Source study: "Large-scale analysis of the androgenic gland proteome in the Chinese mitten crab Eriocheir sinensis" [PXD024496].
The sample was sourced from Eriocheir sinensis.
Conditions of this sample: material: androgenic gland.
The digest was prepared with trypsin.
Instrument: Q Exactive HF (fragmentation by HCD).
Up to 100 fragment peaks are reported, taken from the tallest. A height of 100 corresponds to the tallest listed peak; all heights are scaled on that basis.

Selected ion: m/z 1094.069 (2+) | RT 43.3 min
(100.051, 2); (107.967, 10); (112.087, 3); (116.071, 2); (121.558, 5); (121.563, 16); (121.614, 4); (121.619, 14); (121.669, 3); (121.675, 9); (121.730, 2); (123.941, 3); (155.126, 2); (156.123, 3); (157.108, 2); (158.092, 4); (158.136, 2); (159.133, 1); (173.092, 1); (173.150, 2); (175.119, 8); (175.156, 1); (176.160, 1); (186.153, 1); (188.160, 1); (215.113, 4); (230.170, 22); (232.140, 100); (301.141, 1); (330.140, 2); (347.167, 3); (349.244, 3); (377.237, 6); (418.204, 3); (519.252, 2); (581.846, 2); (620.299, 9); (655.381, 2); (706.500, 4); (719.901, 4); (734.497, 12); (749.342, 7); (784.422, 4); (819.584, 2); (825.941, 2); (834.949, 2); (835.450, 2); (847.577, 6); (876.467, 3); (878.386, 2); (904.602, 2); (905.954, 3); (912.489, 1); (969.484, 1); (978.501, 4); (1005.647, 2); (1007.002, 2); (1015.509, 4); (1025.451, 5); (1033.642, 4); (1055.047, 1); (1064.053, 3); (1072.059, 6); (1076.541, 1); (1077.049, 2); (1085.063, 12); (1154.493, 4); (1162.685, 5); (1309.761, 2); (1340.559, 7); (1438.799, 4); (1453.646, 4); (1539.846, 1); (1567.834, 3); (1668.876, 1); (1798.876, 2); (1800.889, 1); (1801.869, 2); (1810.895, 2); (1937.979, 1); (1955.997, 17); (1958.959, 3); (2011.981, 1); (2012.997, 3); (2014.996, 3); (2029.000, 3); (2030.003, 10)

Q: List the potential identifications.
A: [+229.1629]-FK[+229.1629]LGEEFEETTADGR (99%)

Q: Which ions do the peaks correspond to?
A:
  112.087 imm. R-NH3
  157.108 y1-H2O
  158.092 y1-NH3
  173.092 int. TA
  175.119 y1
  215.113 y2-NH3
  230.170 intact tag
  232.140 y2
  330.140 y3-NH3
  347.167 y3
  349.244 a1
  377.237 b1
  418.204 y4
  519.252 y5
  620.299 y6
  655.381 b7^2
  706.500 a2
  719.901 b8^2
  734.497 b2
  749.342 y7
  784.422 b9^2
  819.584 a3
  825.941 b10-H2O^2
  834.949 b10^2
  835.450 b10^2+i
  847.577 b3
  876.467 b11-H2O^2
  878.386 y8
  904.602 b4
  905.954 y14^2
  978.501 b13^2
  1005.647 a5
  1025.451 y9
  1033.642 b5
  1085.063 parent-H2O^2
  1154.493 y10
  1162.685 b6
  1309.761 b7
  1340.559 y12
  1438.799 b8
  1453.646 y13
  1539.846 a9
  1567.834 b9
  1668.876 b10
  1810.895 y14
  1937.979 b13-H2O
  1955.997 b13

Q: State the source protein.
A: Fatty acid binding protein (FABP, F1B289), residues 64 to 78.